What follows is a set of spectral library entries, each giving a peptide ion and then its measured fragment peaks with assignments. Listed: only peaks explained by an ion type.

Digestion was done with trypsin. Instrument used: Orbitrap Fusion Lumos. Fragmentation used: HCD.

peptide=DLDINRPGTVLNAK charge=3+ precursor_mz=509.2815
129.102 6 y1-H2O
130.086 4 y1-NH3
147.112 7 y1
201.123 100 a2
218.149 8 y2
229.118 13 b2
315.164 5 y3-NH3
332.192 6 y3
344.144 8 b3
445.276 4 y4
499.263 5 int(DINR)
535.308 20 y10^2+
591.850 26 y11^2+
640.358 3 y12-H2O^2+
640.853 5 y12-NH3^2+
649.363 99 y12^2+
799.464 7 y8
938.539 3 y9-NH3
Certainty: 99%

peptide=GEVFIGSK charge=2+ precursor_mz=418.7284
102.055 10 E immonium
120.080 100 F immonium
129.102 33 y1-H2O
130.086 24 y1-NH3
147.112 31 y1
159.076 43 a2
187.071 27 b2
234.144 13 y2
291.166 56 y3
404.250 32 y4
551.319 40 y5
650.386 46 y6
Certainty: 99%

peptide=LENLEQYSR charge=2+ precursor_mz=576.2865
136.075 11 Y immonium
175.118 12 y1
200.139 10 int(NL-CO)
215.138 51 a2
228.134 4 int(NL)
243.133 29 b2
262.150 4 y2
339.164 5 b3-H2O
357.176 23 b3
425.212 8 y3
553.272 28 y4
682.313 53 y5
795.397 30 y6
892.416 15 y7-NH3
909.440 100 y7
1020.474 6 y8-H2O
1038.480 24 y8
Certainty: 99%